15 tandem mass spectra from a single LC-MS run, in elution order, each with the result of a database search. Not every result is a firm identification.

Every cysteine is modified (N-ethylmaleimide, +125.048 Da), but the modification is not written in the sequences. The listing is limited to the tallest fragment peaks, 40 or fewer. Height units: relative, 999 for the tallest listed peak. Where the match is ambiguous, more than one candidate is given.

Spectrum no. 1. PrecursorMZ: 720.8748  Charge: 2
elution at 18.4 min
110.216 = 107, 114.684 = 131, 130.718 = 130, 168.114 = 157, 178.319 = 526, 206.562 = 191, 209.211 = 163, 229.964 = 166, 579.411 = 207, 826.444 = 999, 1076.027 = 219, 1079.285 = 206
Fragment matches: none made
Best candidate: unknown

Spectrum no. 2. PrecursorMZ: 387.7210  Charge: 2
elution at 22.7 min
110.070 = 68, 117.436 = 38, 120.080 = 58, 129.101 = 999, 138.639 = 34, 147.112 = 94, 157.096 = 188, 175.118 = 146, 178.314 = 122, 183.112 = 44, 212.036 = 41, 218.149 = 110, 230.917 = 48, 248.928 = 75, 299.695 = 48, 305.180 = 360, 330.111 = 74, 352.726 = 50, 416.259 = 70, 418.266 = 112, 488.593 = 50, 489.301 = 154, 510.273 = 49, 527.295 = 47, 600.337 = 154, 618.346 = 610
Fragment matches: 147.112 is y1 +K; 218.149 is y2 +A; 305.180 is y3 +S; 418.266 is y4 +I; 489.301 is y5 +A; 618.346 is y6 +E; 157.096 is b2 +GV; 600.337 is y6-H2O; 129.101 is a2
Best candidate: GVEAISAK
Estimated confidence: 0.98
Other possibilities: nothing close

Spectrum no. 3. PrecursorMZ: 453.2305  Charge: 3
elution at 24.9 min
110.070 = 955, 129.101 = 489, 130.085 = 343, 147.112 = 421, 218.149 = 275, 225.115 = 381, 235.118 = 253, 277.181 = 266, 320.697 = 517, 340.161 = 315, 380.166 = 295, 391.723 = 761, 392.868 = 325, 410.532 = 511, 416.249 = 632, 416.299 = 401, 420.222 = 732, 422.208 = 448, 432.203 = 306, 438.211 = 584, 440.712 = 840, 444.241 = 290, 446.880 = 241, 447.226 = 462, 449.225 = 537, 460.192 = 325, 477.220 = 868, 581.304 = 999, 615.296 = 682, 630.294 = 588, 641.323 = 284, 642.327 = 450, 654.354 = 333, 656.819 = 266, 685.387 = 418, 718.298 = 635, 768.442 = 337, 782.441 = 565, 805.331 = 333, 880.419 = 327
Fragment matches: 147.112 is y1 +K; 416.299 is y3 +IR; 277.181 is y4++ +H; 320.697 is y5++ +S; 718.298 is b5; 805.331 is b6 +S; 129.101 is y1-H2O; 130.085 is y1-NH3; 447.226 is precursor-H2O+++; 110.070 is imm H
Best candidate: CRFGESHIRK
Estimated confidence: 0.85
Other possibilities: nothing close

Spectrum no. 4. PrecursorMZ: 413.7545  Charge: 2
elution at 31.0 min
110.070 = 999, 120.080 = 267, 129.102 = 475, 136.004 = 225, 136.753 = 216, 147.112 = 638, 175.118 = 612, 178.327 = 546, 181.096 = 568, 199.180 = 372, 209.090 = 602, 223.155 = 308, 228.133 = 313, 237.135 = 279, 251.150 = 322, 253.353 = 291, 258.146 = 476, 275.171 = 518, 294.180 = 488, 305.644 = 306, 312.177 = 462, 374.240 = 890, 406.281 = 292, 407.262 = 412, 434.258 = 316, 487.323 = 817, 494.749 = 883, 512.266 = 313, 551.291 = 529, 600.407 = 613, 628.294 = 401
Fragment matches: 147.112 is y1 +K; 275.171 is y2 +Q; 374.240 is y3 +V; 487.323 is y4 +I; 600.407 is y5 +I; 129.102 is y1-H2O; 258.146 is y2-NH3; 209.090 is b2-H2O
Best candidate: EPIIVQK
Estimated confidence: 0.90
Other possibilities: nothing close

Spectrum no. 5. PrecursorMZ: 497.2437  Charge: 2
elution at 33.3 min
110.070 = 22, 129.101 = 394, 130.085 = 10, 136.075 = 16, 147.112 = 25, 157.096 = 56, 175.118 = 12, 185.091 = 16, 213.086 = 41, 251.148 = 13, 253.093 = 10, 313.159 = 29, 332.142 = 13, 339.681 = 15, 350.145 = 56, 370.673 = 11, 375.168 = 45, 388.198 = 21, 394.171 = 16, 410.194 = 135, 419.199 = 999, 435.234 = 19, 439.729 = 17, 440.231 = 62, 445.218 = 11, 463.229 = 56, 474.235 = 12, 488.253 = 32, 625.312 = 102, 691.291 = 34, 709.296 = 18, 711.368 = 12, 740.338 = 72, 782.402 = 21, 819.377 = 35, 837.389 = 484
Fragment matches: 147.112 is y1 +K; 375.168 is y2 +C; 488.253 is y3 +I; 625.312 is y4 +H; 313.159 is y4++; 740.338 is y5 +D; 370.673 is y5++; 837.389 is y6 +P; 419.199 is y6++; 157.096 is b2 +GV; 130.085 is y1-NH3; 819.377 is y6-H2O; 410.194 is y6-H2O++; 129.101 is a2; 185.091 is PD-CO internal; 213.086 is PD internal; 251.148 is HI internal; 253.093 is DH internal; 350.145 is PDH internal; 463.229 is PDHI internal; 110.070 is imm H
Best candidate: GVPDHICK
Estimated confidence: 0.95
Other possibilities: nothing close

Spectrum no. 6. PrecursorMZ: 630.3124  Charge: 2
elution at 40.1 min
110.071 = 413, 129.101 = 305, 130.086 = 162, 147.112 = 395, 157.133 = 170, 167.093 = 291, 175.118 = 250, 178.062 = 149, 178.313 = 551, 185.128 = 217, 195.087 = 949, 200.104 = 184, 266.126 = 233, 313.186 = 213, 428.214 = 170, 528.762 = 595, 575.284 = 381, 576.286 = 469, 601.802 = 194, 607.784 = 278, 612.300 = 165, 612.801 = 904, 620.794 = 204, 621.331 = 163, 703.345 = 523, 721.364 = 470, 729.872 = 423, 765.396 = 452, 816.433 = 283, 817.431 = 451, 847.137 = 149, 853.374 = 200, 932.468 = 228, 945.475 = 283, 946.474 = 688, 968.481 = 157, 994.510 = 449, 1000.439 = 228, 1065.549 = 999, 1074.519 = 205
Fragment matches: none made
Best candidate: unknown

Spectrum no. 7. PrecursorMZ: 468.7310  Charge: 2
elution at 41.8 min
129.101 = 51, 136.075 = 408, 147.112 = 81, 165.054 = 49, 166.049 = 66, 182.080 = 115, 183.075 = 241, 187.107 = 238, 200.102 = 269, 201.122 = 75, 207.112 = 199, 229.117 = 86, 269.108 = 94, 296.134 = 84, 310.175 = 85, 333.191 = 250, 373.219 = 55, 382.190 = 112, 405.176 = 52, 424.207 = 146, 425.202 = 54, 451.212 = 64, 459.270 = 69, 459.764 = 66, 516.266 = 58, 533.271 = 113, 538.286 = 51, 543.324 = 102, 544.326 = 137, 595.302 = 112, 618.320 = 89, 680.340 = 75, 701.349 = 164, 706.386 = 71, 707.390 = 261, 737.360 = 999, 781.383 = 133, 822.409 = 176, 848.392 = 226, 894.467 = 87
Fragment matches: 147.112 is y1 +K; 333.191 is y2 +W; 533.271 is y4 +AE; 680.340 is y5 +F; 737.360 is y6 +G; 200.102 is b2 +AQ; 129.101 is y1-H2O; 848.392 is y7-NH3; 424.207 is y7-H2O++; 183.075 is b2-NH3; 405.176 is GFAE internal
Best candidate: AQGFAEWK
Estimated confidence: 0.95
Other possibilities: nothing close

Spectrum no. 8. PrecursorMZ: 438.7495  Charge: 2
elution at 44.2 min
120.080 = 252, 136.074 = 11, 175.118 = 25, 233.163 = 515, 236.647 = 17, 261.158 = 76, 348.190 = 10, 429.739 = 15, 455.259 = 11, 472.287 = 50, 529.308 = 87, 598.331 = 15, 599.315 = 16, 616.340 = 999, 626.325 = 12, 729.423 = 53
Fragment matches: 175.118 is y1 +R; 472.287 is y4 +PSL; 236.647 is y4++; 529.308 is y5 +G; 616.340 is y6 +S; 729.423 is y7 +I; 261.158 is b2 +FI; 348.190 is b3 +S; 455.259 is y4-NH3; 598.331 is y6-H2O; 599.315 is y6-NH3; 233.163 is a2; 429.739 is precursor-H2O++; 120.080 is imm F
Best candidate: FISGPSLR
Estimated confidence: 0.95
Other possibilities: nothing close

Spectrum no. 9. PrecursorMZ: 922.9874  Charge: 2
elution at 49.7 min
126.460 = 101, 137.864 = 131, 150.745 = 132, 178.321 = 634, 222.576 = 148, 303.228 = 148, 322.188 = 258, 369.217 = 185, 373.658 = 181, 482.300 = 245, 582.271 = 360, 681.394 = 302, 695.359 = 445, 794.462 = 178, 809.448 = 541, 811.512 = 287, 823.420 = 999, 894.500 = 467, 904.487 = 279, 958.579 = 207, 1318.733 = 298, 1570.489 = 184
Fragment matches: none made
Best candidate: unknown

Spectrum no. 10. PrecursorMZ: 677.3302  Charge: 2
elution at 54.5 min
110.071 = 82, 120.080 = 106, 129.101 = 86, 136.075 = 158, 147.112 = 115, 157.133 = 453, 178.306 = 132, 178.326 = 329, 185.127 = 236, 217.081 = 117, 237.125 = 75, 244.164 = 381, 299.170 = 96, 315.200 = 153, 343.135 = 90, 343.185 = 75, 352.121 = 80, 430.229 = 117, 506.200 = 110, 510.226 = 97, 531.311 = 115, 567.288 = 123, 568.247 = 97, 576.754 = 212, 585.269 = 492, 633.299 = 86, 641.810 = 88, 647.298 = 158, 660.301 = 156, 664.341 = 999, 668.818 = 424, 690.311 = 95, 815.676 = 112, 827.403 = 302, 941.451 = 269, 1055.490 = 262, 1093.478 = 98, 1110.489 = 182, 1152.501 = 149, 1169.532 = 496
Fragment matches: none made
Best candidate: not identified

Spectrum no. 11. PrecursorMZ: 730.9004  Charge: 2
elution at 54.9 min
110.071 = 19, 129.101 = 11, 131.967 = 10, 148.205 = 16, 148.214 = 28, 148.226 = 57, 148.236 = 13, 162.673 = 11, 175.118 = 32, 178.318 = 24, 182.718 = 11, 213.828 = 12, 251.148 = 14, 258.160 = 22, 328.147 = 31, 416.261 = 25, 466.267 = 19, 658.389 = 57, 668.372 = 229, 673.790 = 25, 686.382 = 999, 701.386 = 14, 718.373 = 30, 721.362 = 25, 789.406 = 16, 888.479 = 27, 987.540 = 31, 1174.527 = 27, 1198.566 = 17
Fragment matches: none made
Best candidate: unidentified

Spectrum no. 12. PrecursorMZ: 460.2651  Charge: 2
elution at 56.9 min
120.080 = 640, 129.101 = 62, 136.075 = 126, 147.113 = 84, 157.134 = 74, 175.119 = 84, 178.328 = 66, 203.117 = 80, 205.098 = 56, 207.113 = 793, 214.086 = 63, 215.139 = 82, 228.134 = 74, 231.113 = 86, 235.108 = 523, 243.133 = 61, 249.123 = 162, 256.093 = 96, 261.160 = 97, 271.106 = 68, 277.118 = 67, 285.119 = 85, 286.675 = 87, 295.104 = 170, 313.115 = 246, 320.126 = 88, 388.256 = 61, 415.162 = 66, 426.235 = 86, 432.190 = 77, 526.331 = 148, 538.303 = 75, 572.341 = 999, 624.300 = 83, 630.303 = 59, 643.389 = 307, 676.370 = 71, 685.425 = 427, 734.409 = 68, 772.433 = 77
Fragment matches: 147.113 is y1 +K; 388.256 is y3 +LQ; 572.341 is y5 +PS; 286.675 is y5++; 685.425 is y6 +L; 235.108 is b2 +SF; 129.101 is y1-H2O; 207.113 is a2; 261.160 is FL internal; 426.235 is PSLQ internal; 120.080 is imm F
Best candidate: SFLPSLQK
Estimated confidence: 0.40
Other possibilities: nothing close

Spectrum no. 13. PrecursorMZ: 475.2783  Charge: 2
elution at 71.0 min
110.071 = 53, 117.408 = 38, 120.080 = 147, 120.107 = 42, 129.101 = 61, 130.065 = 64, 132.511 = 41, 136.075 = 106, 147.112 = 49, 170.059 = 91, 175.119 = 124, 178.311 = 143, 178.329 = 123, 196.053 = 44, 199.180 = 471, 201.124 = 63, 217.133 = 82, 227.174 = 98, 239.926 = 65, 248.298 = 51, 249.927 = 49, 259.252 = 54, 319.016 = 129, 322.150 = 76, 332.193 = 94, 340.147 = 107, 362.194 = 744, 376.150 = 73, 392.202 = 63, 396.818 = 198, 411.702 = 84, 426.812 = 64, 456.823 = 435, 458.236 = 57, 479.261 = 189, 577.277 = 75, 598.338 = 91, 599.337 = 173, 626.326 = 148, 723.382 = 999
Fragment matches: 147.112 is y1 +K; 332.193 is y3 +GQ; 479.261 is y4 +F; 626.326 is y5 +F; 723.382 is y6 +P; 362.194 is y6++; 227.174 is b2 +LL; 129.101 is y1-H2O; 199.180 is a2; 577.277 is PFFGQ internal; 120.080 is imm F
Best candidate: LLPFFGQK
Estimated confidence: 0.85
Other possibilities: nothing close

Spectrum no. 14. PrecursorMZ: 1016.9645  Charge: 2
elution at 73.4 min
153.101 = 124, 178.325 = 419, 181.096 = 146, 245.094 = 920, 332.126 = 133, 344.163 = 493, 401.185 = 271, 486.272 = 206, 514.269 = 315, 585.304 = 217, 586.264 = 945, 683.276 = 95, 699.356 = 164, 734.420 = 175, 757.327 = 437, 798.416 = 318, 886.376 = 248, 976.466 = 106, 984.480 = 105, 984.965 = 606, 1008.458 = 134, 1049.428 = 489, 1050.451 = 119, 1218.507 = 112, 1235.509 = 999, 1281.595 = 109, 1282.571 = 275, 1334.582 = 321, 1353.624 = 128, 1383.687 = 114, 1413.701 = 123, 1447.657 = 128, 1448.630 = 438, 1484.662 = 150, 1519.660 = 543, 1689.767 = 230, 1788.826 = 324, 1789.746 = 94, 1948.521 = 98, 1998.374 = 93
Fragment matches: none made
Best candidate: none found

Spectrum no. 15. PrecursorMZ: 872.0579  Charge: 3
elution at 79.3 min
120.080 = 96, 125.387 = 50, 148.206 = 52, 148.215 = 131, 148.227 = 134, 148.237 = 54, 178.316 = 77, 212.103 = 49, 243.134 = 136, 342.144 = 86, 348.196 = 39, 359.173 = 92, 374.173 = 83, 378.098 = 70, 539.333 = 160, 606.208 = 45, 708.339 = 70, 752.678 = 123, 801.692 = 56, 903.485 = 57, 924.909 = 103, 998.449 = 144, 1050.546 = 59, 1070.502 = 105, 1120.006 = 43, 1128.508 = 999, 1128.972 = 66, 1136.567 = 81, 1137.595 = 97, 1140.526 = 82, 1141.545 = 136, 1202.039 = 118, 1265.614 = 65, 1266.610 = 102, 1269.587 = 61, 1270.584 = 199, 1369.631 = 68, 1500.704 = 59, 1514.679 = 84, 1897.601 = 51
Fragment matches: 708.339 is y11++; 924.909 is y15++; 998.449 is y16++ +F; 1128.508 is y18++ +PY; 752.678 is y18+++; 1202.039 is y19++ +F; 801.692 is y19+++; 212.103 is b2 +NP; 359.173 is b3 +F; 243.134 is y4-H2O++; 1120.006 is y18-NH3++; 342.144 is b3-NH3; 120.080 is imm F
Best candidate: NPFPYFFNGDYEYEIQSDGRR
Estimated confidence: 0.90
Other possibilities: nothing close

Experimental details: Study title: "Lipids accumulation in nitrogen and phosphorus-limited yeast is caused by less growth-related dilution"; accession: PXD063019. The study's record names Yarrowia lipolytica and Rhodotorula toruloides. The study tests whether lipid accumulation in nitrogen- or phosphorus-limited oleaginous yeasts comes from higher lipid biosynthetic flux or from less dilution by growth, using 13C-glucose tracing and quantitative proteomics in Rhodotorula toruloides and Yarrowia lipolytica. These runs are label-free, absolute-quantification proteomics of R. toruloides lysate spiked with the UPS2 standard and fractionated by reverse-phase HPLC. Sample details: strain: IFO0880; material: cells; method: label-free data-dependent acquisition, Orbitrap Fusion Lumos. The digesting enzyme was trypsin. Ion dissociation was performed by HCD.